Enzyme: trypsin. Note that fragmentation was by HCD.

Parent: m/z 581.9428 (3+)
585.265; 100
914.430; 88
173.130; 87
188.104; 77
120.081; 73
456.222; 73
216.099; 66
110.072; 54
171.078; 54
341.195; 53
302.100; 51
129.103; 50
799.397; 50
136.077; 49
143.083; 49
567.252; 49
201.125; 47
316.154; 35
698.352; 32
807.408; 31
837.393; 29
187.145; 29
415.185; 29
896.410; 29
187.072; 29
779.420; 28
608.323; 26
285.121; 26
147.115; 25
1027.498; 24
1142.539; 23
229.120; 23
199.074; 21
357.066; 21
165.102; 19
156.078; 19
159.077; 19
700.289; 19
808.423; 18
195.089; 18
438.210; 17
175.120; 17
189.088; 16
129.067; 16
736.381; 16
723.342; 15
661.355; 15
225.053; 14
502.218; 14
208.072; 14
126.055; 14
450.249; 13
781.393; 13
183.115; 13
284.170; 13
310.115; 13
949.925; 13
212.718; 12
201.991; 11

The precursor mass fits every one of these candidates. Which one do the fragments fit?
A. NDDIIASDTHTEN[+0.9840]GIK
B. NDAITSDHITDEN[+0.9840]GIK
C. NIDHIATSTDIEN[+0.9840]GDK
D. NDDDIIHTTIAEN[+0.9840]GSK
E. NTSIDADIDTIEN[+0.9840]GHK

E
Looking at matched b and y ions, we get 2 for A, 3 for B, 1 for C, 1 for D and 11 for E.

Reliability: 99%
Peak annotations:
- 110.072: Imm-H
- 129.103: y1-H2O
- 147.115: y1
- 159.077: internal DA-CO
- 171.078: internal TS-H2O
- 173.130: internal SI-CO
- 183.115: internal SI-H2O
- 187.072: internal DA
- 188.104: a2
- 189.088: internal TS
- 195.089: internal GH
- 199.074: b2-NH3
- 201.125: internal SI
- 216.099: b2
- 229.120: internal ID
- 284.170: y2
- 285.121: b3-H2O
- 302.100: internal DAD
- 310.115: internal N[+0.9840]GH
- 316.154: internal SID
- 341.195: y3
- 415.185: internal IDAD
- 438.210: y4-H2O
- 456.222: y4
- 567.252: y5-H2O
- 585.265: y5
- 698.352: y6
- 700.289: b7-NH3
- 781.393: y7-H2O
- 799.397: y7
- 896.410: y8-H2O
- 914.430: y8
- 1027.498: y9
- 1142.539: y10